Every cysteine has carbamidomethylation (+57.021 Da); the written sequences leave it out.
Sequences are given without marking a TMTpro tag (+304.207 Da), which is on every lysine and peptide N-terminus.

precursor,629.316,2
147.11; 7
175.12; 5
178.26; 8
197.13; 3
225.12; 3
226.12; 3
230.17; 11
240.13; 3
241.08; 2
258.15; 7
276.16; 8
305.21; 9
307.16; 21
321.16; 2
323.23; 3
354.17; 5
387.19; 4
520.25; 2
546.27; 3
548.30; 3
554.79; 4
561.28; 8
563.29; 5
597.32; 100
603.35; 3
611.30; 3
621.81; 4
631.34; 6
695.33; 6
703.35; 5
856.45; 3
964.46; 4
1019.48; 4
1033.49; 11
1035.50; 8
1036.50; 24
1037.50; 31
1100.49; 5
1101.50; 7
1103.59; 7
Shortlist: {"GEGM(+15.99)PQYR": "90%"}
Calculated mass: 1256.6144 Da | Backbone bonds with an ion: 3 of 7 | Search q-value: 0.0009 | Organism: Mus musculus | Measured neutral mass: 1256.617 Da
Peak assignments:
| m/z | ion |
|---|---|
| 175.12 | y1 |
| 563.29 | y4 |
| 548.30 | b3 |
| 695.33 | b4 |
| 321.16 | y2-NH3 |
| 546.27 | y4-NH3 |
| 703.35 | y6-CH4SO |
| 631.34 | b4-CH4SO |
| 856.45 | b6-CH4SO |
| 597.32 | p-CH4SO++ |
| 305.21 | whole tag |

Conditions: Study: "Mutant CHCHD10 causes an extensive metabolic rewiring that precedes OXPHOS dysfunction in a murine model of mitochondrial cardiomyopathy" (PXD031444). Biological source: Mus musculus. Sample conditions: material: heart. The digestion used trypsin. Spectra from Orbitrap Fusion Lumos, fragmentation method HCD.